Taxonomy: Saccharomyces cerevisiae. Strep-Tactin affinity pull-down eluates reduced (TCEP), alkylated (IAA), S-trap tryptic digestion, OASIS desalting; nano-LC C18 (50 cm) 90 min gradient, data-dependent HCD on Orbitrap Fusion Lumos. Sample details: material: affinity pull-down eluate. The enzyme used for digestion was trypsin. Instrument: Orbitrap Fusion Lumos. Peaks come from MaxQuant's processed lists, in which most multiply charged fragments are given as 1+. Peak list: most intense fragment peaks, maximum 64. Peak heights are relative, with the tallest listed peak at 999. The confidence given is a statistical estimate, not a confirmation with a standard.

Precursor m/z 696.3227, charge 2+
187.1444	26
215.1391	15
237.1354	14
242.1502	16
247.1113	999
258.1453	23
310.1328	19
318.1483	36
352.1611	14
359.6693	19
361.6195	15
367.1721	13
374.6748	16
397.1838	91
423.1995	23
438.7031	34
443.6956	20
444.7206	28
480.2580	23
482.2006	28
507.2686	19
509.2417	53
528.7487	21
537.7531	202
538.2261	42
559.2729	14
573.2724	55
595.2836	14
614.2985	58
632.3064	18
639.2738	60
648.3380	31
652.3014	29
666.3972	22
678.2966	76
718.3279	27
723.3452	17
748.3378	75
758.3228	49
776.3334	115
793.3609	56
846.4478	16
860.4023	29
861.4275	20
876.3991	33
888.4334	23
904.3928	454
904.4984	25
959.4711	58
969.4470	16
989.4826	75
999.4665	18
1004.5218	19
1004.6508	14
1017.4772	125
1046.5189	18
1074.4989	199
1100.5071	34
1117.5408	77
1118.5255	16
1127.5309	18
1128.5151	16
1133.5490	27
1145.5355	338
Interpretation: ADVHDTHQIGAPM
Match probability: 99%
Modifications: none
Chemical formula: C58H90N18O20S
Mass error: +0.6 ppm
Cleavages seen: 8 of 12
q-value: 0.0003
Protein's organism: Saccharomyces cerevisiae
Precursor neutral mass: 1390.631 Da
Stretches of unproven order: A1-H4, P12-M13
Identified fragments:
237.14	VH internal
242.15	QI internal
247.11	y2
258.15	a3
318.15	y3
352.16	DVH internal
367.17	THQ internal
423.20	b4
443.70	b8-H2O^2
480.26	THQI internal
482.20	DTHQ internal
509.24	b9^2
528.75	b10-H2O^2
537.75	b10^2
538.23	b5
573.27	b11^2
639.27	b6
748.34	a7
758.32	b7-H2O
776.33	b7
876.40	a8
904.39	b8
969.45	y9
989.48	a9
999.47	b9-H2O
1017.48	b9
1074.50	b10
1117.54	a11
1127.53	b11-H2O
1128.52	b11-NH3
1145.54	b11